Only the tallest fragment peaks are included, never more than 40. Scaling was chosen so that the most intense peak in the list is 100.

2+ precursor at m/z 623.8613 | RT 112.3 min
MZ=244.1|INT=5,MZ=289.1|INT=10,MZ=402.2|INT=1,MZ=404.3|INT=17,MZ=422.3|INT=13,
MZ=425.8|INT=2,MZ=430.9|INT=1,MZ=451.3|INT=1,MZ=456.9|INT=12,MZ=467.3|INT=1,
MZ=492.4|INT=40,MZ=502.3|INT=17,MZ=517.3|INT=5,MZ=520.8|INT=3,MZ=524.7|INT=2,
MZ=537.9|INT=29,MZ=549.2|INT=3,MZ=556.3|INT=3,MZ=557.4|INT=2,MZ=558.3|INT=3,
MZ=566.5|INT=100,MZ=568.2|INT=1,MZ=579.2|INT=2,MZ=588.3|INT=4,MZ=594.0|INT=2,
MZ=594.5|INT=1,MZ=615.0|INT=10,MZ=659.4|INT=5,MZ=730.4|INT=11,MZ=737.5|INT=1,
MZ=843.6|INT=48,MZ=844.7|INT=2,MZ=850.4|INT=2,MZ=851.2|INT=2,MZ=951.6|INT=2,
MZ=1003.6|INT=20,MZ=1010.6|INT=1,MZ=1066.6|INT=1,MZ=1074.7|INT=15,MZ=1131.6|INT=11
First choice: [TMTpro]-GLIAAIC[Carbamidomethyl]AGP (99%)
Modified residues: a TMTpro tag on the N-terminus and carbamidomethylation on C7; Chemical formula: C49[13C]7H96N12[15N]2O15S; Theoretical neutral mass: 1245.7076 Da; Precursor error: +0.4 ppm; Matched intensity: 37%; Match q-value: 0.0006; Source protein: Parkinson disease protein 7 homolog (Park7, Q99LX0); Location: 100-109; Neutral mass: 1245.708 Da; Peptide ends: one end was not made by the enzyme; Order not shown by the fragments: G1-A4
Ions assigned: 244.1 -> y3, 404.3 -> y4, 517.3 -> y5, 588.3 -> y6, 659.4 -> b4, 730.4 -> b5, 843.6 -> b6, 1003.6 -> b7, 1074.7 -> b8, 1131.6 -> b9, 615.0 -> p-18^2, 844.7 -> b6 isotope

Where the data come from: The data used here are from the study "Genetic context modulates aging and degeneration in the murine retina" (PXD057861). This sample is of Mus musculus origin. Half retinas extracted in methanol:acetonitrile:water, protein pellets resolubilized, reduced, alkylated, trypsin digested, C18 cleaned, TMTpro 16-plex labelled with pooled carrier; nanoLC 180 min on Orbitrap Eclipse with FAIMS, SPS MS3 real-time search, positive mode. Protein cleavage by trypsin. How were the spectra acquired? On Orbitrap Eclipse, using CID. Fragment m/z values are accurate only to about 0.5.